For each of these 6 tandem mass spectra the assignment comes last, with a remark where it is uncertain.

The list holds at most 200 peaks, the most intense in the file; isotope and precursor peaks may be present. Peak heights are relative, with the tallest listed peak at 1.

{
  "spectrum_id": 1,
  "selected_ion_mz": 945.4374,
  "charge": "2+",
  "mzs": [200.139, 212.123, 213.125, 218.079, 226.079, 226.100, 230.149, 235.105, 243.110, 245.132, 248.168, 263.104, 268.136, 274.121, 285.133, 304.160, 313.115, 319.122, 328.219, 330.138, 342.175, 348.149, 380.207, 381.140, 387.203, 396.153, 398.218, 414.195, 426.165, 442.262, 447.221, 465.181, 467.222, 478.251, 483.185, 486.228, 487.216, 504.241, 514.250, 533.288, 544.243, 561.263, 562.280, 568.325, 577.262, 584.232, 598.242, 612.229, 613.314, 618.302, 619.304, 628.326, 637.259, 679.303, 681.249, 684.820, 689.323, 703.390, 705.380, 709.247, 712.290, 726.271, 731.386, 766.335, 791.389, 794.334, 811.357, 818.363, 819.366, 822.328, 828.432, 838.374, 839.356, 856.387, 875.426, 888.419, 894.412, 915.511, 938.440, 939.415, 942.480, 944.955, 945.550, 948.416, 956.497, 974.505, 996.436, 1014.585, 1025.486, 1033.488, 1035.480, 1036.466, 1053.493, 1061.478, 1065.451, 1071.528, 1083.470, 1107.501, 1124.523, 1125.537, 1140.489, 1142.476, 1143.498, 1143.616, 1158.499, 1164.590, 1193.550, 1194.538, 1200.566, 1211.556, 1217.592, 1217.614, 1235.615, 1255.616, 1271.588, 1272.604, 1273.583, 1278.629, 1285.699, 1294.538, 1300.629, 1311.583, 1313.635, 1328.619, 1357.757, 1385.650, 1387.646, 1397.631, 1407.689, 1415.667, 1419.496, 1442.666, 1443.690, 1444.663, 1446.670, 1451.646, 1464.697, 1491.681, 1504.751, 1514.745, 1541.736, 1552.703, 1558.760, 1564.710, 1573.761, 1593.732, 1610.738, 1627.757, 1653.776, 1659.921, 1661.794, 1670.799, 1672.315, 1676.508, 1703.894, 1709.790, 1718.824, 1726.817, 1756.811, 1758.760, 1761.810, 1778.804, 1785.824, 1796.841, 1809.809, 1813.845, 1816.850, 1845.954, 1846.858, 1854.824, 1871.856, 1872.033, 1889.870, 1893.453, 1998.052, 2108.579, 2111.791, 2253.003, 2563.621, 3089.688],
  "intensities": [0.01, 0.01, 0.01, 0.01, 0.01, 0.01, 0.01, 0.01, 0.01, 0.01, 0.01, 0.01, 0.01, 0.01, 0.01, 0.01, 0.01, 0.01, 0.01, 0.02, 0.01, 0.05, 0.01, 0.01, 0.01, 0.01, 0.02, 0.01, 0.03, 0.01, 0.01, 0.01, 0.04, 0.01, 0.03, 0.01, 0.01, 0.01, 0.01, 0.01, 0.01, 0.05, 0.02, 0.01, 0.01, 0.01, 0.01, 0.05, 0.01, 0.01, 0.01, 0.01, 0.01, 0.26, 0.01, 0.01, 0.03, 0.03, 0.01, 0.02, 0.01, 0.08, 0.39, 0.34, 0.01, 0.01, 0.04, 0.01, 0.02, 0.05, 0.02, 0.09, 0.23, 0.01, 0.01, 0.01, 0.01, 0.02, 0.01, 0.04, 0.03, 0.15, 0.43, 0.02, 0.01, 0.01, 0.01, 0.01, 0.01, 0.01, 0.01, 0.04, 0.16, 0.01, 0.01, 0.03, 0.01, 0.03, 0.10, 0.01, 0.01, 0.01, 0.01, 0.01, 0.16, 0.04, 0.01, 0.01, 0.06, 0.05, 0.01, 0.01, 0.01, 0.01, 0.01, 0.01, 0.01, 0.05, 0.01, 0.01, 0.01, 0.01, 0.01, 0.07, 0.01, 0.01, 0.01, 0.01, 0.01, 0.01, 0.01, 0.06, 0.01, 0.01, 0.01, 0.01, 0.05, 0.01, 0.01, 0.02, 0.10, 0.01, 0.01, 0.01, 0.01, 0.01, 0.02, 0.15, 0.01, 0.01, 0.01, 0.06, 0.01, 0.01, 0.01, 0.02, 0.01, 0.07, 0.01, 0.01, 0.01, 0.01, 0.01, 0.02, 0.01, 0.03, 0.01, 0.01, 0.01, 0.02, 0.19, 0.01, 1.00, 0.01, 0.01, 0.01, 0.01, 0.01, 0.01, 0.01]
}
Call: HFLYGLPNEEQGGVQGSG picked at isotope +1
Match confidence: 0.90
Interpreted peaks: y4 at 348.15, y5 at 447.22, y6 at 504.24, y7 at 561.26, y8 at 689.32, y9 at 818.36, y12 at 1158.50, y13 at 1271.59, y15 at 1491.68, b2 at 285.13, b3 at 398.22, b5 at 618.30, b6 at 731.39, b7 at 828.43, b8 at 942.48, b9 at 1071.53, b10 at 1200.57, b11 at 1328.62, b12 at 1385.65, b13 at 1442.67, b14 at 1541.74, b16 at 1726.82, b17 at 1813.85, y4-H2O at 330.14, y6-H2O at 486.23, y6-NH3 at 487.22, y12-H2O at 1140.49, b3-H2O at 380.21, b12-NH3(2+) at 684.82, b16-NH3 at 1709.79, a6 at 703.39, a11 at 1300.63, QGG internal at 243.11, QGGV internal at 342.18, PNEEQ internal at 598.24, b5 iso1 at 619.30, y9 iso1 at 819.37

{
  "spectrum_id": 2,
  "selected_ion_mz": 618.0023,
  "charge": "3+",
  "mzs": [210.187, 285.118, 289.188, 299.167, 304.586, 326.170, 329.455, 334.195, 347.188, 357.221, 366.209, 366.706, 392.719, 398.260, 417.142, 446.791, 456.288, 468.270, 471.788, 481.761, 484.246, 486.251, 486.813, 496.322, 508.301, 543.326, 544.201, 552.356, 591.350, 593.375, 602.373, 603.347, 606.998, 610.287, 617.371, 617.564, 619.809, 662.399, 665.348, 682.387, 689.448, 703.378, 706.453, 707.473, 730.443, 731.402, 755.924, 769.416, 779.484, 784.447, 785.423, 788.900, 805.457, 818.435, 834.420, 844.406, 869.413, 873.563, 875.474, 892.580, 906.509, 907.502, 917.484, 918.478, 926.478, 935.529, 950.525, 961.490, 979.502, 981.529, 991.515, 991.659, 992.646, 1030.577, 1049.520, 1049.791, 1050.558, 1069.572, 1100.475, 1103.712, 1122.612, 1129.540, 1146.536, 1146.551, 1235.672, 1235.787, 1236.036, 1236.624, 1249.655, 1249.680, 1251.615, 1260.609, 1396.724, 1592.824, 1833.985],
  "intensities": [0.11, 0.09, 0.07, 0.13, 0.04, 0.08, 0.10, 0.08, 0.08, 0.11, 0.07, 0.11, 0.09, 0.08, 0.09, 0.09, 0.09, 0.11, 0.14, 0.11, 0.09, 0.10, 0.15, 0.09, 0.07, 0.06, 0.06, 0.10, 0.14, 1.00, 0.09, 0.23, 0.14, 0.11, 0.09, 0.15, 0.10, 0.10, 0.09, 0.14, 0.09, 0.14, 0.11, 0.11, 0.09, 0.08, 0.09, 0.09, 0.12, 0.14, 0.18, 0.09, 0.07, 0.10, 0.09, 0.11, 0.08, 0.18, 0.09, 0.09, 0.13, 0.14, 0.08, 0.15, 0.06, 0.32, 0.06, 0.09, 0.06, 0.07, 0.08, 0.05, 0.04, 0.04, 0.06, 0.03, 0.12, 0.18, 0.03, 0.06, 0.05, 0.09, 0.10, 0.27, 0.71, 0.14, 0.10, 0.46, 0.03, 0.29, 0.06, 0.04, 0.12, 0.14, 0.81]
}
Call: QK(+86.04)LFQADNDLPVHLK
Match confidence: 0.80
Other candidates: anything else, 0.20
Interpreted peaks: y4 at 496.32, y5 at 593.38, y6 at 706.45, y8 at 935.53, y8(2+) at 468.27, y9 at 1050.56, y11 at 1249.66, y12 at 1396.72, b3 at 456.29, b4 at 603.35, b5 at 731.40, b5(2+) at 366.21, b7 at 917.48, b9 at 1146.54, b13 at 1592.82, b2-NH3 at 326.17, b6-H2O at 784.45, b6-NH3 at 785.42, b6-H2O(2+) at 392.72

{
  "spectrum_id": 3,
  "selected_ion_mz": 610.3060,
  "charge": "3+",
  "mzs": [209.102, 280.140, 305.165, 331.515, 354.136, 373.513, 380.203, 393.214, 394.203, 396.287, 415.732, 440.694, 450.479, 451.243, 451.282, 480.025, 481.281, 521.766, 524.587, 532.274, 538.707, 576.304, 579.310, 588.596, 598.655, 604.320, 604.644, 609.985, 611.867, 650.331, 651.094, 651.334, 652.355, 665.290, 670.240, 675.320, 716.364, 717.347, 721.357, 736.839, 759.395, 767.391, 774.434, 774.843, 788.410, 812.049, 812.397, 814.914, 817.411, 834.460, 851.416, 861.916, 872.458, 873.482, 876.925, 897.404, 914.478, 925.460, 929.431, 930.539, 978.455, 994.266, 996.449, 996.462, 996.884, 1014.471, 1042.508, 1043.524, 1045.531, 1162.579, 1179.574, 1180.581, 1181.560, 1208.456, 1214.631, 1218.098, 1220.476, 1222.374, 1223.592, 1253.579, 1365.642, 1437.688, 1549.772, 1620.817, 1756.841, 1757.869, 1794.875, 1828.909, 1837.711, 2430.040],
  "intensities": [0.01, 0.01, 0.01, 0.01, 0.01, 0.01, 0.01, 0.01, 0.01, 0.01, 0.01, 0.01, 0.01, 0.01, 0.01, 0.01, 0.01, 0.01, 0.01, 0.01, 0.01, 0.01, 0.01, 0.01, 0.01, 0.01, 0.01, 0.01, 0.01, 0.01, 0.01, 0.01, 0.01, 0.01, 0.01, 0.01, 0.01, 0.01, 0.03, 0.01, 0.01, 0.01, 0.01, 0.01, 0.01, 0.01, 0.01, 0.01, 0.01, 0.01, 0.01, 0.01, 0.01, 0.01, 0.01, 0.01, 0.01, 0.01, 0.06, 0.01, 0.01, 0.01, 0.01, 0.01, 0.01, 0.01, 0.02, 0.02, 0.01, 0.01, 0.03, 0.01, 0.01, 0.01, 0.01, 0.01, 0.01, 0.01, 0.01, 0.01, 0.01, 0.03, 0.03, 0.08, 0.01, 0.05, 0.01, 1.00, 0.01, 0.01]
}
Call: AHALAWHLYDDK(+86.04)FR
Match confidence: 0.85
Other candidates: anything else, 0.15
Interpreted peaks: y4 at 651.33, y6 at 929.43, y7 at 1042.51, y7(2+) at 521.77, y8 at 1179.57, y9 at 1365.64, y11 at 1549.77, y12 at 1620.82, y13 at 1757.87, b2 at 209.10, b3 at 280.14, b6 at 650.33, b7(2+) at 394.20, b9(2+) at 532.27, y2-NH3 at 305.17, b9-H2O at 1045.53, precursor at 1828.91, y8 iso1 at 1180.58

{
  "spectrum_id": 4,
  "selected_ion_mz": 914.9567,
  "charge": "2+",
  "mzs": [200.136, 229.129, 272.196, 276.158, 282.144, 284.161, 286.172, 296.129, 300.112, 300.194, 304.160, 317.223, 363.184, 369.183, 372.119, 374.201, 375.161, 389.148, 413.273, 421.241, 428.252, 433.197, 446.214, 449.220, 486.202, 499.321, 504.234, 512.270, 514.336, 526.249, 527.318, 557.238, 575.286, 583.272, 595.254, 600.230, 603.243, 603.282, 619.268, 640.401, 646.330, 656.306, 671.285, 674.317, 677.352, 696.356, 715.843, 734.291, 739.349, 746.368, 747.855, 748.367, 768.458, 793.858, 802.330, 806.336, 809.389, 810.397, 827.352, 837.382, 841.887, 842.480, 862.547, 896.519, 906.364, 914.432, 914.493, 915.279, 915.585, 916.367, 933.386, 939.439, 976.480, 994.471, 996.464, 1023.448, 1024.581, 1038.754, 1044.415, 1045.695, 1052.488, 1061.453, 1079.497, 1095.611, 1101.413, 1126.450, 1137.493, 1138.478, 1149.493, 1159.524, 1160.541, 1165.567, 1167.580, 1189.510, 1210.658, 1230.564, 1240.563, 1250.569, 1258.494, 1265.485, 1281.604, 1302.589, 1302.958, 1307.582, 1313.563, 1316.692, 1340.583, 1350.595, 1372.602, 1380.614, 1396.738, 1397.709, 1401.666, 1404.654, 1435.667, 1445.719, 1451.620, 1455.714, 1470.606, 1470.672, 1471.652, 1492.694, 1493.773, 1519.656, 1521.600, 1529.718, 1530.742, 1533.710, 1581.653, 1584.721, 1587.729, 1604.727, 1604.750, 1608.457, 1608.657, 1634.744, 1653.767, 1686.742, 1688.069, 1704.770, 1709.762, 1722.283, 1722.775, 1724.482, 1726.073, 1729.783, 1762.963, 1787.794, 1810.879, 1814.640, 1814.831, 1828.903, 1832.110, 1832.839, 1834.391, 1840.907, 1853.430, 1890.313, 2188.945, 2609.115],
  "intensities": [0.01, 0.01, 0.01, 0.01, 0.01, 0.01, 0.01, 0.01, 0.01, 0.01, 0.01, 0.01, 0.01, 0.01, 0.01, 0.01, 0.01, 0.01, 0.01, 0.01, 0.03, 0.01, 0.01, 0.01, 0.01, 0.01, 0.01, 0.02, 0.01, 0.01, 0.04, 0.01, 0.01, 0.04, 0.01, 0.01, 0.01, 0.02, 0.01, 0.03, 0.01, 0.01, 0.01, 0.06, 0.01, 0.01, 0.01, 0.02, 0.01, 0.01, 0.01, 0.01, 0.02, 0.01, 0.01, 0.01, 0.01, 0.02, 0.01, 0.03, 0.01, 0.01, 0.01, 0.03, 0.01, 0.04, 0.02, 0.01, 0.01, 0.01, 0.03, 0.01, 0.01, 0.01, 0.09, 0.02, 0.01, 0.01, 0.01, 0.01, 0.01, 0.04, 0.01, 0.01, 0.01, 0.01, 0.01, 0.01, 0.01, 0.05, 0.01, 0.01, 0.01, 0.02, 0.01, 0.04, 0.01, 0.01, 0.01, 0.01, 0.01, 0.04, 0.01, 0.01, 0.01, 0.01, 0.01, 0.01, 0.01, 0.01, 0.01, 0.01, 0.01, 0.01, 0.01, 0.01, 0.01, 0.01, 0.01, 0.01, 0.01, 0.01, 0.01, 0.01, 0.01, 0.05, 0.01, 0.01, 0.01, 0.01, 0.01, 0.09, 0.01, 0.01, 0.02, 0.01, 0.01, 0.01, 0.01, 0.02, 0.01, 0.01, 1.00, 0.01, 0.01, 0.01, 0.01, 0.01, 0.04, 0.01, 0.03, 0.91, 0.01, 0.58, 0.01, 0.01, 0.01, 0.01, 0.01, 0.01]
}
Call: K(+58.01)IQVLQQQADDAEER
Match confidence: 0.40
Other candidates: anything else, 0.60
Interpreted peaks: y2 at 304.16, y3 at 433.20, y4 at 504.23, y5 at 619.27, y6 at 734.29, y8 at 933.39, y9 at 1061.45, y10 at 1189.51, y10(2+) at 595.25, y11 at 1302.59, y12 at 1401.67, y13 at 1529.72, b2 at 300.19, b3 at 428.25, b4 at 527.32, b5 at 640.40, b6 at 768.46, b7 at 896.52, b8 at 1024.58, b9 at 1095.61, b10 at 1210.66, y9-NH3 at 1044.42, a2 at 272.20, a4 at 499.32, precursor at 1828.90

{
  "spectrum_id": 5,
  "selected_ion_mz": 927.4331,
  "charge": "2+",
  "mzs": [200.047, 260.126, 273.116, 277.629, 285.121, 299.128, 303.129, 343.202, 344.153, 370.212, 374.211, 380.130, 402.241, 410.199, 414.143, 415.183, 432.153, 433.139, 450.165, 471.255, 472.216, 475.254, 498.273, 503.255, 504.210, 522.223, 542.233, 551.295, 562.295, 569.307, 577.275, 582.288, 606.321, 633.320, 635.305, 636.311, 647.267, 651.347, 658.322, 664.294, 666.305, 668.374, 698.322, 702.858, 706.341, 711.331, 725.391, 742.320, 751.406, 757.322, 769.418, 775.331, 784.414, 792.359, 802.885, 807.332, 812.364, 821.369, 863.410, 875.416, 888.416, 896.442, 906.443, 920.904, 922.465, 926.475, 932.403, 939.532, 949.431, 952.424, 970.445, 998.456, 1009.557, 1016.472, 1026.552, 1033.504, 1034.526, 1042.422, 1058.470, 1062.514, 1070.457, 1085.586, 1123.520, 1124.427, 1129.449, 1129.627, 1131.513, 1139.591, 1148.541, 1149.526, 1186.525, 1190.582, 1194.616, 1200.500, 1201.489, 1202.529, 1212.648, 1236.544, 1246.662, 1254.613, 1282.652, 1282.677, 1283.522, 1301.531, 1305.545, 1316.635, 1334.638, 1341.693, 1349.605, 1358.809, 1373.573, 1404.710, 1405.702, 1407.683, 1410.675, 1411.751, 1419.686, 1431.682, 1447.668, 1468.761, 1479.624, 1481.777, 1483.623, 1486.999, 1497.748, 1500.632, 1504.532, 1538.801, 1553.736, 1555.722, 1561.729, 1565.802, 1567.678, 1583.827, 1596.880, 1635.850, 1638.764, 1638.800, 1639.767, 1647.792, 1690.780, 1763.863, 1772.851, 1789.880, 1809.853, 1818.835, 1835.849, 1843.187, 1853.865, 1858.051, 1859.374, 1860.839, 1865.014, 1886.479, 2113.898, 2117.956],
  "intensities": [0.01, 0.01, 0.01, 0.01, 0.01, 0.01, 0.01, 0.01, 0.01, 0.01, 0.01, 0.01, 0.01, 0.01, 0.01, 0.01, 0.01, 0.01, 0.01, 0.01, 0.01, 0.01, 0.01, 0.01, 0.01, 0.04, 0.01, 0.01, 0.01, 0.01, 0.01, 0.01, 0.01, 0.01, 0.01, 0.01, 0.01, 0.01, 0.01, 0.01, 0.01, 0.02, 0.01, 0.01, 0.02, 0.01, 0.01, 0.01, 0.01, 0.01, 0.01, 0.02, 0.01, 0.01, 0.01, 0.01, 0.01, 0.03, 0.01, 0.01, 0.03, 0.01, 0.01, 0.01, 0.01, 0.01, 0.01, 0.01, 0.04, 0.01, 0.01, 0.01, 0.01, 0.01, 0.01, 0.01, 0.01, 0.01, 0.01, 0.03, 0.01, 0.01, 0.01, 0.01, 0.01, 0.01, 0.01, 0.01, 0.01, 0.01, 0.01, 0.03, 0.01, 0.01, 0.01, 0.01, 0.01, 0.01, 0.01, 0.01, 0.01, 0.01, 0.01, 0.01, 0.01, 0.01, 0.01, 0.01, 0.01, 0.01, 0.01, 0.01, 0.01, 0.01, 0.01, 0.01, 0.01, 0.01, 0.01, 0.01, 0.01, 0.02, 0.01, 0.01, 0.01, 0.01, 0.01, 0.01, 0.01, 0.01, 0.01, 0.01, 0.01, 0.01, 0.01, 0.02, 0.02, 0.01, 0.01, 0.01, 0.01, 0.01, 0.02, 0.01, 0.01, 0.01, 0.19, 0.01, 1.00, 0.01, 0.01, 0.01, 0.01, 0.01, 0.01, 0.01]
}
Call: QSSM(+15.99)K(+86.04)QIQDAIDMEK
Match confidence: 0.90
Interpreted peaks: y4 at 522.22, y5 at 635.31, y6 at 706.34, y7 at 821.37, y8 at 949.43, y9 at 1062.51, y10 at 1190.58, y11 at 1404.71, y11(2+) at 702.86, y13 at 1638.76, y14(2+) at 863.41, b3 at 303.13, b4 at 450.17, b5 at 664.29, b6 at 792.36, b8 at 1033.50, b9 at 1148.54, b12 at 1447.67, y4-H2O at 504.21, y8-NH3 at 932.40, b3-H2O at 285.12, b4-H2O at 432.15, b4-NH3 at 433.14, b5-NH3 at 647.27, b6-NH3 at 775.33, b7-NH3 at 888.42, b8-NH3 at 1016.47, b9-NH3 at 1131.51, b10-NH3 at 1202.53, b11-NH3(2+) at 658.32, a12 at 1419.69, precursor at 1853.87, y13 iso1 at 1639.77

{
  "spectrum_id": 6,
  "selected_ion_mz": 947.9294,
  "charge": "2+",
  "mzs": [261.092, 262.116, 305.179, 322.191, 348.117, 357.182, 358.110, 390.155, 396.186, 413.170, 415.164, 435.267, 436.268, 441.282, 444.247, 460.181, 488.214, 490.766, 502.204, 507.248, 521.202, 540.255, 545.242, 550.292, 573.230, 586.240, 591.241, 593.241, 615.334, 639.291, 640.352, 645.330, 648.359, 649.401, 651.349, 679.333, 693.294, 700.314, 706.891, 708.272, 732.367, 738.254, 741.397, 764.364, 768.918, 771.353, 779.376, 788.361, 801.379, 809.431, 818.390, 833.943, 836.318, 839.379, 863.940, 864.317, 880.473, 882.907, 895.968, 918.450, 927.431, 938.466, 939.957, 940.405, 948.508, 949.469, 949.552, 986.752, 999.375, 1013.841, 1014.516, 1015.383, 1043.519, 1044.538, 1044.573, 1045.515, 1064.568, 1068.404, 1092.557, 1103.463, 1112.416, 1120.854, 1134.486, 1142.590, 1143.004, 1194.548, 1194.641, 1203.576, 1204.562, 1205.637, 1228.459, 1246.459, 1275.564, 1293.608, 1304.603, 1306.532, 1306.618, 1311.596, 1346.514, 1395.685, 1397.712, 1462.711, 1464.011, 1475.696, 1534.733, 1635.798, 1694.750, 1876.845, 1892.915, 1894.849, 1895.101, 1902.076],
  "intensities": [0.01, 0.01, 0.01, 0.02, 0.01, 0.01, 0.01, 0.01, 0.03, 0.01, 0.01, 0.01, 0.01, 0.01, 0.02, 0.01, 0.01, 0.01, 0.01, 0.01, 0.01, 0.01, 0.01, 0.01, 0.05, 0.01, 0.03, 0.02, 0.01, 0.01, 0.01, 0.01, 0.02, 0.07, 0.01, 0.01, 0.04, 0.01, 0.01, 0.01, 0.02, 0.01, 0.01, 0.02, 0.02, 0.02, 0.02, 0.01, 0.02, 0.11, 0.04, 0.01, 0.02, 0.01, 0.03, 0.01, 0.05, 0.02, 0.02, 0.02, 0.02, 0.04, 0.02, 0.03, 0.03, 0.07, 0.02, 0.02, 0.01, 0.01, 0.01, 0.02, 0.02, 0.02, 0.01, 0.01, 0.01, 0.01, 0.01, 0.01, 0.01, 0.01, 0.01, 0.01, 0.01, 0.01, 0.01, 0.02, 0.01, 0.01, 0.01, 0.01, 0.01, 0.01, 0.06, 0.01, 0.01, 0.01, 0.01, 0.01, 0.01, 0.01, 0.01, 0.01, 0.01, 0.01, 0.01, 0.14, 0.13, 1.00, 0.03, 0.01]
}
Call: METASATC(+57.02)YAC(+57.02)K(+86.04)LFR
Match confidence: 0.90
Interpreted peaks: y2 at 322.19, y3 at 435.27, y4 at 649.40, y5 at 809.43, y6 at 880.47, y7 at 1043.52, y8 at 1203.58, y9 at 1304.60, b2 at 261.09, b6 at 591.24, b9 at 1015.38, b11 at 1246.46, y10-H2O(2+) at 679.33, b4-H2O at 415.16, b5-H2O at 502.20, b6-H2O at 573.23, b10-H2O at 1068.40, b11-H2O at 1228.46, precursor at 1894.85

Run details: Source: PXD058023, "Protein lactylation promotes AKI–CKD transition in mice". Sample from Mus musculus. For digestion, trypsin was used. Data acquired on timsTOF Pro. Fragment m/z values are singly charged equivalents where a charge could be assigned, and as recorded otherwise.